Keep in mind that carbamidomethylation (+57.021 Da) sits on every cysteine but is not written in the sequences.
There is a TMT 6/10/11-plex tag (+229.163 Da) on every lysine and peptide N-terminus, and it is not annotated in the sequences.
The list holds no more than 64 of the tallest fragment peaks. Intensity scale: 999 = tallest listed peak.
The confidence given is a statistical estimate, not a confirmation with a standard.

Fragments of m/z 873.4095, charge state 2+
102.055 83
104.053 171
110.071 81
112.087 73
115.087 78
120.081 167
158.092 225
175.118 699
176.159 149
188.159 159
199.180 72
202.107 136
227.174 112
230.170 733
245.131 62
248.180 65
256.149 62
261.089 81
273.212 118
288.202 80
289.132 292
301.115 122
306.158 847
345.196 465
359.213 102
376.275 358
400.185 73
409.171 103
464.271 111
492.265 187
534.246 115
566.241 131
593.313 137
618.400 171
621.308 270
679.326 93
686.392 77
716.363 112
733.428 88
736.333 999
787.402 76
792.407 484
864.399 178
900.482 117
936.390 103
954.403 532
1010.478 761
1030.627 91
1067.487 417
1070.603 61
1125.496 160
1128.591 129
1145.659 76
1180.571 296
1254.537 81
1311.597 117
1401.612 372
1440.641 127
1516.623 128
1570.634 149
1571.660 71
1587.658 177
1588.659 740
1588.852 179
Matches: {"DFEDW(diox)LLMEMR": 0.90}
Molecular formula: C74[13C]4H117N16[15N]O24S2
Interpreted peaks:
imm E	102.06
imm M	104.05
imm R-NH3	112.09
imm F	120.08
y1-NH3	158.09
y1	175.12
internal LL-CO	199.18
internal LL	227.17
tag ion	230.17
internal LM	245.13
internal ME	261.09
y2-NH3	289.13
y2	306.16
b1	345.20
a2	464.27
b2	492.27
y4	566.24
a3	593.31
b3	621.31
y5	679.33
b4	736.33
y6	792.41
parent-H2O++	864.40
b5-H2O	936.39
b5	954.40
y7	1010.48
b6	1067.49
y8	1125.50
b7	1180.57
y9	1254.54
y10	1401.61
b9	1440.64

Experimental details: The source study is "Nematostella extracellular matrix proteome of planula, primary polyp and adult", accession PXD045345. The sample was prepared from Nematostella vectensis. Experimental condition: material: decellularized mesoglea (extracellular matrix). The digest was prepared with trypsin. Mass spectrometer used: Q Exactive.